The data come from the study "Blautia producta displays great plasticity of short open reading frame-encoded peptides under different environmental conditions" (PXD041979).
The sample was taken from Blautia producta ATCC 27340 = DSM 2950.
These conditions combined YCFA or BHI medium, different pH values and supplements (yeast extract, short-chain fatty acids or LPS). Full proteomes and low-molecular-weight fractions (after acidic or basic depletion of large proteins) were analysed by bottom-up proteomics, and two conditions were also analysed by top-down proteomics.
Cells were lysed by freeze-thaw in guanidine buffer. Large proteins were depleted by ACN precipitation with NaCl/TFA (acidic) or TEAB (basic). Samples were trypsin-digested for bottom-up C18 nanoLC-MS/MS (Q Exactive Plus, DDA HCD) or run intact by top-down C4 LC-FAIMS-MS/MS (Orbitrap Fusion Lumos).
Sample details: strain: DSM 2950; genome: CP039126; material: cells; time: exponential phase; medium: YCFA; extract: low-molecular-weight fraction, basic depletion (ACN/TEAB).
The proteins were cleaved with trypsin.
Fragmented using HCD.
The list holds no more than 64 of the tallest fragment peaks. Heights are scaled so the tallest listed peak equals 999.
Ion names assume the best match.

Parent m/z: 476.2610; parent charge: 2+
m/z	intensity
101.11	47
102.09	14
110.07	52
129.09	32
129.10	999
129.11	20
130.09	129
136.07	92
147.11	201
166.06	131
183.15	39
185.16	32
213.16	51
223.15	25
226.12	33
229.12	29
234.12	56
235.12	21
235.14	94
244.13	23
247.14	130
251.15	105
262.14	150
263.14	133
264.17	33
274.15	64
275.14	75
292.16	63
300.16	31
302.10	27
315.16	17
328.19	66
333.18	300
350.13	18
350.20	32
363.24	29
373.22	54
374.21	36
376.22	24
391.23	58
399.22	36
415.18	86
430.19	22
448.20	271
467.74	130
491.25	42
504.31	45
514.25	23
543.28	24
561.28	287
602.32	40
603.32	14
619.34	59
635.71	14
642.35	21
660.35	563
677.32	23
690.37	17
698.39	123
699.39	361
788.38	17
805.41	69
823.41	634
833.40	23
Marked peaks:
mz,ion
101.11,a1
129.10,y1-H2O
130.09,y1-NH3
136.07,imm Y
147.11,y1
185.16,internal VI-CO
213.16,internal VI
229.12,internal ID
235.14,internal YV-CO
244.13,y2-H2O
262.14,y2
263.14,internal YV
264.17,a2
274.15,b2-H2O
275.14,b2-NH3
292.16,b2
300.16,internal IDA
302.10,internal DAD
315.16,y3-H2O
328.19,internal VID
333.18,y3
363.24,a3
373.22,b3-H2O
374.21,b3-NH3
376.22,internal YVI
391.23,b3
399.22,internal VIDA
415.18,internal IDAD
430.19,y4-H2O
448.20,y4
467.74,precursor-NH3++
491.25,internal YVID
504.31,b4
543.28,y5-H2O
561.28,y5
619.34,b5
642.35,y6-H2O
660.35,y6
788.38,b7-NH3
805.41,b7
823.41,y7
Top candidate: KYVIDADK
Posterior probability: 99%
Next best: none close
Modifications: none
Formula: C43H70N10O14
Explained intensity: 79%
Bonds covered: 7 of 7
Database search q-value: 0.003
Protein match: Ferredoxin (GXM18_22610, A0ABX6JHA4)
Location: 30-37
Protein's organism: Blautia producta
Observed mass: 950.507 Da
Peptide ends: one end was not made by the enzyme
Order taken from the database: none